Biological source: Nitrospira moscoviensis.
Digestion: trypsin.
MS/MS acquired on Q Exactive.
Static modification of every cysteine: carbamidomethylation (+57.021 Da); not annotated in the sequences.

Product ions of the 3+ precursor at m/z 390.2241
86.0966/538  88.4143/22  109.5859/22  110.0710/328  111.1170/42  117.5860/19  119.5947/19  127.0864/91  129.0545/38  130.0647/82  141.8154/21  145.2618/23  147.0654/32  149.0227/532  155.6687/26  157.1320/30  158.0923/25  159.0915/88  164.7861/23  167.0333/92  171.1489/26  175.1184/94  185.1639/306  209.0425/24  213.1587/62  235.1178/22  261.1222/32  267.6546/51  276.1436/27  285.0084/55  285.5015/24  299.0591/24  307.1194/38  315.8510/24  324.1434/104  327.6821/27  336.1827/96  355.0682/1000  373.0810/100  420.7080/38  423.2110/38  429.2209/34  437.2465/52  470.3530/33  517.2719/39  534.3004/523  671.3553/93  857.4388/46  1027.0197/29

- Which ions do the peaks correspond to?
  175.1184 [y1], 437.2465 [y3], 534.3004 [y4], 267.6546 [y4²⁺], 671.3553 [y5], 336.1827 [y5²⁺], 857.4388 [y6], 429.2209 [y6²⁺], 213.1587 [b2], 158.0923 [y1-NH3], 517.2719 [y4-NH3], 420.7080 [y6-NH3²⁺], 185.1639 [a2], 235.1178 [internal HP], 261.1222 [internal PY], 324.1434 [internal WH], 423.2110 [internal VWH], 86.0966 [imm(L/I)], 110.0710 [imm(H)], 159.0915 [imm(W)]

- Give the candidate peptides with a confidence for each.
  LVVWHPYVR [high]

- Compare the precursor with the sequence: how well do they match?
  theoretical_mz=390.2257; error=-4.1 ppm.

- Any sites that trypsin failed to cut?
  There are none.

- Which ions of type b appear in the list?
  b2.

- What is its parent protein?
  Uncharacterized protein (NITMOv2_3986, A0A0K2GHD6), residues 241 to 249.